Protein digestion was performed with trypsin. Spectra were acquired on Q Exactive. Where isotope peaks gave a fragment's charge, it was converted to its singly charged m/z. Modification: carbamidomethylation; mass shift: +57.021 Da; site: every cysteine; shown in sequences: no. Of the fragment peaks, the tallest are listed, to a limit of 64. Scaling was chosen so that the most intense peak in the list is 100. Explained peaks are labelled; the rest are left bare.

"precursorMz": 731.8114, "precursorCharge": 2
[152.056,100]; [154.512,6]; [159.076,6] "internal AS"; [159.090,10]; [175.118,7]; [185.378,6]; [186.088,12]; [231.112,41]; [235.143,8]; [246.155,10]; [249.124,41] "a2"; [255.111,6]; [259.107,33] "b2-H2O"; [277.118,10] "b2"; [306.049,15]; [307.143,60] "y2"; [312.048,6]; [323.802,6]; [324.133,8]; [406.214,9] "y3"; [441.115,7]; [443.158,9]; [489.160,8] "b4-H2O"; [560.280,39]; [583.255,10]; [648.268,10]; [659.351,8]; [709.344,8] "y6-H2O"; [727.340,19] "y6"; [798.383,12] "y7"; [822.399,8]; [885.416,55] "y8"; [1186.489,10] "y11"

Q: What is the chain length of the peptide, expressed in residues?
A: Residues: 13.

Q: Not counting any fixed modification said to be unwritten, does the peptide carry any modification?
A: Negative.

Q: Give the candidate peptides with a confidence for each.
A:
- EFDDASAGTYVCK (99%)

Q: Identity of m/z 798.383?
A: Peak at m/z 798.383, assigned y7: the last 7 residues (AGTYVCK), charge 1+.

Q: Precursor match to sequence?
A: The theoretical m/z is 731.8114, which gives an error of 0.0 ppm.

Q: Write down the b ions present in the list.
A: b2.